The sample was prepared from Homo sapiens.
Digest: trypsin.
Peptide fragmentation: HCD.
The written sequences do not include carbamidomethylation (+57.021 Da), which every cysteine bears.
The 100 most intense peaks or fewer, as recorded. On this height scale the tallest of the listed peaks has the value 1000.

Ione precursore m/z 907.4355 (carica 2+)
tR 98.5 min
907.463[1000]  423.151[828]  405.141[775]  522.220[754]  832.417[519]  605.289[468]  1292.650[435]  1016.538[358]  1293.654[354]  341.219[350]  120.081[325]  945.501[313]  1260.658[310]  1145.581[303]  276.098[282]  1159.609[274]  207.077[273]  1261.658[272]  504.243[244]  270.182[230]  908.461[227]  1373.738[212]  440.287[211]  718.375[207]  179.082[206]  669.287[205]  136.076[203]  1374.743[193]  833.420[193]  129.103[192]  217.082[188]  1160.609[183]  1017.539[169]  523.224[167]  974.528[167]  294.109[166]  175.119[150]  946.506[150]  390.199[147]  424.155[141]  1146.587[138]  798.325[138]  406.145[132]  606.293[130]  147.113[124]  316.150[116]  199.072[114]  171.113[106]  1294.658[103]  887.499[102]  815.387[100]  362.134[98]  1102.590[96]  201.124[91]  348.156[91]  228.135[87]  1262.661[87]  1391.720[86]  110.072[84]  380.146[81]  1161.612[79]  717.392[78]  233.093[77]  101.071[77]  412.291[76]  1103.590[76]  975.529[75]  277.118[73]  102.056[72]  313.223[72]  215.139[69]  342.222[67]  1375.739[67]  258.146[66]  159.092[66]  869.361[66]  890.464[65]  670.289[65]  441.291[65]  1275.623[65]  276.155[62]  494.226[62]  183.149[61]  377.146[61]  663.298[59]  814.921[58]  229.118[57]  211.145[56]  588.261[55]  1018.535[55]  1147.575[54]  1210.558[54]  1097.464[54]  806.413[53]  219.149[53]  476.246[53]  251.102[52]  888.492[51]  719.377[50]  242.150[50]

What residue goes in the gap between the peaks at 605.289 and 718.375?
Observed 113.086, residue mass 113.084, matched to leucine or isoleucine (L/I).

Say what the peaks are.
423.15 (b3) | 405.14 (b3-18) | 522.22 (b4) | 832.42 (y7) | 605.29 (y5) | 1292.65 (y11) | 1016.54 (y9) | 1293.65 (y11 isotope) | 341.22 (internal INI) | 120.08 (immonium F) | 945.50 (y8) | 1145.58 (y10) | 276.10 (b2-18) | 207.08 (b1) | 504.24 (y4) | 718.38 (y6) | 179.08 (a1) | 669.29 (b5) | 136.08 (immonium Y) | 833.42 (y7 isotope) | 129.10 (y1-18) | 217.08 (internal SE) | 1017.54 (y9 isotope) | 523.22 (b4 isotope) | 294.11 (b2) | 946.51 (y8 isotope) | 390.20 (y3) | 424.16 (b3 isotope) | 1146.59 (y10 isotope) | 798.33 (b6) | 406.15 (b3-18 isotope) | 606.29 (y5 isotope) | 147.11 (y1) | 316.15 (internal SEV) | 199.07 (internal SE-18) | 1294.66 (y11 2nd isotope) | 815.39 (y7-17) | 201.12 (internal EV-28) | 348.16 (internal FEA) | 228.14 (internal IN) | 1391.72 (y12) | 277.12 (internal FE) | 102.06 (immonium E) | 215.14 (internal IT) | 342.22 (internal INI isotope) | 258.15 (y2-18) | 869.36 (b7) | 670.29 (b5 isotope) | 1275.62 (y11-17) | 276.16 (y2) | 494.23 (a4) | 229.12 (internal EV) | 588.26 (y5-17) | 1018.54 (y9 2nd isotope) | 719.38 (y6 isotope)

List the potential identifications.
(+43.01)-YSEVFEAINITNNEK
ID confidence: near certain